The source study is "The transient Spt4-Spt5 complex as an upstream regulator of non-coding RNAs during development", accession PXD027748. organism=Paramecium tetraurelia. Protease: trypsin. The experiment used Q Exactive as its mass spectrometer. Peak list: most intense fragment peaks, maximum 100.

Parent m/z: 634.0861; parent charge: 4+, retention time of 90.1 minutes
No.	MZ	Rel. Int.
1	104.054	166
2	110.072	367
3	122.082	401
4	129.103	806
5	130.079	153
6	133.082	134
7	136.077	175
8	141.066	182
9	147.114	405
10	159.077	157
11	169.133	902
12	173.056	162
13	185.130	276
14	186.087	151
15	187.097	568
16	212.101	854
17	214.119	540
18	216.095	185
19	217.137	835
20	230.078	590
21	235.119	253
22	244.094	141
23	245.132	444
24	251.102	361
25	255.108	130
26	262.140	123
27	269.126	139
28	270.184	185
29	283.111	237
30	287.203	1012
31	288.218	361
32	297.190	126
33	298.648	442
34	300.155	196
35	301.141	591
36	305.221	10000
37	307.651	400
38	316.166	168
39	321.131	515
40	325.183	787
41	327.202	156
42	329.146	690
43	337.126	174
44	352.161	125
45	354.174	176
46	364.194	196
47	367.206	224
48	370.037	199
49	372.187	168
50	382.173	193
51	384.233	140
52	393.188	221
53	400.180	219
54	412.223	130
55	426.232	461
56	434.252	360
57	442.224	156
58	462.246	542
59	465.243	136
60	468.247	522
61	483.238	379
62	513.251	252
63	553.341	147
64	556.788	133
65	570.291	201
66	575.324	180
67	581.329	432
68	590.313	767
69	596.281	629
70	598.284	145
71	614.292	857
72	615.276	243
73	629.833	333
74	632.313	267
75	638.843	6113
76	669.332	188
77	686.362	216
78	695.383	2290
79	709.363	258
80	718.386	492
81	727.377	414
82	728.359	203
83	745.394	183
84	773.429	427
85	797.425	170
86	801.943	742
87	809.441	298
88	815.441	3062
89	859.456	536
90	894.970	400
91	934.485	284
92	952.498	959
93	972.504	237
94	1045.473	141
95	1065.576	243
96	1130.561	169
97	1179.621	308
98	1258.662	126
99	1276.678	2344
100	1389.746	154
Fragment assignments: {"147.114": "y1+", "468.247": "y4+", "581.329": "y5+", "718.386": "y6+", "815.441": "y7+", "952.498": "y8+", "1065.576": "y9+", "1179.621": "y10+", "590.313": "y10++", "1276.678": "y11+", "638.843": "y11++", "426.232": "y11+++", "1389.746": "y12+", "695.383": "y12++", "773.429": "y14++", "801.943": "y15++", "859.456": "y16++", "894.970": "y17++", "245.132": "b2+", "316.166": "b3+", "632.313": "b6+", "745.394": "b7+", "129.103": "y1-H2O+", "797.425": "y7-H2O+", "934.485": "y8-H2O+", "1258.662": "y11-H2O+", "513.251": "b5-H2O+", "614.292": "b6-H2O+", "615.276": "b6-NH3+", "727.377": "b7-H2O+", "728.359": "b7-NH3+", "217.137": "a2+", "629.833": "p-NH3++++", "141.066": "SA-H2O internal", "159.077": "SA internal", "173.056": "DG internal", "185.130": "IA internal", "186.087": "AN internal", "212.101": "PN internal", "214.119": "GGV internal", "230.078": "DGG internal", "235.119": "HP internal", "244.094": "ADG internal", "251.102": "YS internal", "300.155": "IAD internal", "327.202": "GGVL internal", "329.146": "DGGV internal", "462.246": "PNIH internal", "669.332": "PHLYSA internal", "104.054": "immonium M", "110.072": "immonium H", "136.077": "immonium Y"}
Hits:
#1 LMANTTIADGGVLPNIHPHLYSAK (99%)
Modified residues: none
Monoisotopic mass: 2532.3159 Da
Species: Paramecium tetraurelia
Order taken from the database: L1-M2, N4-T6, G11-V12, Y21-A23